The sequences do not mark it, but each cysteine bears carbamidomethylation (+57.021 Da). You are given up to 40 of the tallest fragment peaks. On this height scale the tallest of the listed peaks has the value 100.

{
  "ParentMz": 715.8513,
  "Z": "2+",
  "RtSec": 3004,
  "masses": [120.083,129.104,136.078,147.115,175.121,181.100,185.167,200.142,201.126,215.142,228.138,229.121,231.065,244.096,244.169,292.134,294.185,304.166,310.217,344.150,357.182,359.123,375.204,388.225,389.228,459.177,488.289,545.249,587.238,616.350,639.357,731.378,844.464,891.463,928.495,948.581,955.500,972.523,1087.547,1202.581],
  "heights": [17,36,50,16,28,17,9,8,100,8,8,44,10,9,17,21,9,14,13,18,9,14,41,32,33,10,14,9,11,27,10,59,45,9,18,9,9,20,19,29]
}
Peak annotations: 175.121: y(1) +R | 304.166: y(2) +E | 375.204: y(3) +A | 488.289: y(4) +I | 616.350: y(5) +Q | 731.378: y(6) +D | 844.464: y(7) +L | 972.523: y(8) +Q | 1087.547: y(9) +D | 1202.581: y(10) +D | 229.121: b(2) +DL | 344.150: b(3) +D | 459.177: b(4) +D | 587.238: b(5) +Q | 955.500: y(8)-17 | 201.126: a(2) | 231.065: DD internal | 244.096: DQ internal | 357.182: DQL internal | 359.123: DDQ internal
Match: DLDDQLDQIAER [0.99]
Mods: none; Formula: C58H95N17O25; Theoretical neutral mass: 1429.6685 Da; Precursor error: +13.7 ppm; Cleavages seen: 10 of 11; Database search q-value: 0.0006; Peptide ends: one end was not made by the enzyme; Order not shown by the fragments: D1-L2

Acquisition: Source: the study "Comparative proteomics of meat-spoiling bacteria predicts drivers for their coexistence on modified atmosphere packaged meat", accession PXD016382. The sample was digested using trypsin. Measured on Q Exactive HF-X (HCD).